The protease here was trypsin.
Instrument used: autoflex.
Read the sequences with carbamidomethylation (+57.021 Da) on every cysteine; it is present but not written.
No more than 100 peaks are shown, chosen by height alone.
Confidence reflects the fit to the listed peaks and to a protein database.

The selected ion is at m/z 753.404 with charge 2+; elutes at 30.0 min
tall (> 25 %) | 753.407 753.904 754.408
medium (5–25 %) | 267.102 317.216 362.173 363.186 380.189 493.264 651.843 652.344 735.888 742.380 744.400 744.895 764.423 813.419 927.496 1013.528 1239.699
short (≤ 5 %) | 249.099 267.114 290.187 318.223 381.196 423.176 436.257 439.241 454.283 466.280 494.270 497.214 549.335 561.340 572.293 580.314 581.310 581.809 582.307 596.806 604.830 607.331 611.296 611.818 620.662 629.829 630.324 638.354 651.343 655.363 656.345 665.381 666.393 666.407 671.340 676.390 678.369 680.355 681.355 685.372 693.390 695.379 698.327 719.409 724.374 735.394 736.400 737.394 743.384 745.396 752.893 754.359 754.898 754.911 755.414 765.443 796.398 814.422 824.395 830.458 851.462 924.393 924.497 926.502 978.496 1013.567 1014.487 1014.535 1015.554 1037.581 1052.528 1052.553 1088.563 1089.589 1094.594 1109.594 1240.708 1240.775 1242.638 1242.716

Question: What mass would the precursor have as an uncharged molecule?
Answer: Using (m/z − 1.00728) × 2, the mass is 1504.793 Da.

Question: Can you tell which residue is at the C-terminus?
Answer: Lysine, written K.

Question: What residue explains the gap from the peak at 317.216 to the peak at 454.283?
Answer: Delta = 137.067; match: histidine (H) (residue mass 137.059).

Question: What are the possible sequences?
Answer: HELLSLASSNHLGK (0.99)

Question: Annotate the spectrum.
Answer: {"249.10": "b2-H2O", "317.22": "y3", "318.22": "y3 isotope", "363.19": "y7-NH3++", "380.19": "b3", "454.28": "y4", "580.31": "b5", "651.84": "b12++", "652.34": "b12++ isotope", "655.36": "y6", "671.34": "b13-H2O++", "680.36": "b13++", "693.39": "b6", "724.37": "y7-H2O", "742.38": "y7", "743.38": "y7 isotope", "744.40": "precursor-H2O++", "744.90": "precursor-H2O++ isotope", "745.40": "precursor-H2O++ 2nd isotope", "753.41": "precursor++", "753.90": "precursor++ isotope", "754.41": "precursor++ 2nd isotope", "754.91": "precursor++ 3rd isotope", "764.42": "b7", "796.40": "y8-NH3", "813.42": "y8", "814.42": "y8 isotope", "851.46": "b8", "926.50": "y9", "1013.53": "y10", "1014.54": "y10 isotope", "1052.53": "b10", "1109.59": "y11-NH3", "1239.70": "y12", "1240.71": "y12 isotope"}